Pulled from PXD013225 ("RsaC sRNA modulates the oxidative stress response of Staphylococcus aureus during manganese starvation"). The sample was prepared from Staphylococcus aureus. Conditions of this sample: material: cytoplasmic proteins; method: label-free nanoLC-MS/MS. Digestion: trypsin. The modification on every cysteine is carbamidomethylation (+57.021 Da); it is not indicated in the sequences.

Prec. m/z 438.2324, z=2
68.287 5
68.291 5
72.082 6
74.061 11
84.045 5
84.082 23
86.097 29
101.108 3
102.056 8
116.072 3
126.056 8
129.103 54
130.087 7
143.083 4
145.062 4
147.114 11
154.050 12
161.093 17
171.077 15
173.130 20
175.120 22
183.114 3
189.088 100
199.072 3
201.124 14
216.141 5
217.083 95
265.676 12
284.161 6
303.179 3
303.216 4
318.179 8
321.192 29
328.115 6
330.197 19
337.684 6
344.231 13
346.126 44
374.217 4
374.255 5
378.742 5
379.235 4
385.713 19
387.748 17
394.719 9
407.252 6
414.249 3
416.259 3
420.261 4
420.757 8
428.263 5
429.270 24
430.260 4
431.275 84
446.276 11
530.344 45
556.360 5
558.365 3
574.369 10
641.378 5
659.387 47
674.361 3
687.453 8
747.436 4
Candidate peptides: {"SEEVGAKR": "99%"}
Matched intensity: 61%
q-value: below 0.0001
Source protein: Transcription termination/antitermination protein NusG (nusG, P0A095)
Protein positions: 2-9
Taxon: Staphylococcus aureus
Neutral mass: 874.450 Da
Peak identities:
mz,ion
72.082,Imm-V
84.045,Imm-E-H2O
84.082,Imm-K-NH3
101.108,Imm-K
102.056,Imm-E
175.120,y1
189.088,a2
199.072,b2-H2O
216.141,y4++
217.083,b2
265.676,y5++
303.216,y2
321.192,y6-H2O++
328.115,b3-H2O
330.197,y6++
346.126,b3
374.255,y3
385.713,y7-H2O++
394.719,y7++
414.249,y4-NH3
431.275,y4
530.344,y5
641.378,y6-H2O
659.387,y6
Likely interfering peptide: TSIKKGNK/2 at m/z 438.27, with y1 147.114, y3 318.179, y4 446.276, b5 558.365, y5 574.369, y6 687.453